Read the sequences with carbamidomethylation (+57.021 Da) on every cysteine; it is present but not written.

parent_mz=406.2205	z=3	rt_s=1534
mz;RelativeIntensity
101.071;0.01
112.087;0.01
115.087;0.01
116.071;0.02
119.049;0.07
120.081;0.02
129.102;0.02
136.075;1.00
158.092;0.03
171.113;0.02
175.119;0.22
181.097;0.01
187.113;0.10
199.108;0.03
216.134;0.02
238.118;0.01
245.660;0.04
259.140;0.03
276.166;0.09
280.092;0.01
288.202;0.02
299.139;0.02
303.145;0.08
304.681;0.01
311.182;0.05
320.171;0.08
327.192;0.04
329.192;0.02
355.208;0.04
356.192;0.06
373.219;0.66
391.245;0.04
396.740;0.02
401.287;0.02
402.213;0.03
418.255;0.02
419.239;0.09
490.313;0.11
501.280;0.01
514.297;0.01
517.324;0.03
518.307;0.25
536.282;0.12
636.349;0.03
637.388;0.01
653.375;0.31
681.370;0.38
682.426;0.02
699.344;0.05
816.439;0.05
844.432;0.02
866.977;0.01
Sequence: YRVVYYPTR (very high)
Modifications: none
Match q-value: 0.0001
Protein: Collagen alpha-1(XIV) chain (COL14A1, Q05707)
Observed mass: 1215.640 Da
Stretches of unproven order: Y1-R2
Explained peaks: 112.087 is R-NH3 immonium, 136.075 is Y immonium, 158.092 is y1-NH3+, 171.113 is int PT-CO, 175.119 is y1+, 181.097 is int PT-H2O, 187.113 is y3++, 199.108 is int PT, 259.140 is y2-NH3+, 276.166 is y2+, 303.145 is b2-NH3+, 320.171 is b2+, 355.208 is y3-H2O+, 356.192 is y3-NH3+, 373.219 is y3+, 391.245 is a3+, 402.213 is b3-NH3+, 419.239 is b3+, 490.313 is a4+, 501.280 is b4-NH3+, 518.307 is b4+, 536.282 is y4+, 653.375 is a5+, 681.370 is b5+, 699.344 is y5+, 816.439 is a6+, 844.432 is b6+

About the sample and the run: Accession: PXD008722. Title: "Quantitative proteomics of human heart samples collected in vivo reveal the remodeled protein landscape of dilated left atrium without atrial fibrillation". Sampled organism(s): Homo sapiens. Digest: trypsin. MS/MS on Q Exactive, fragmentation by HCD.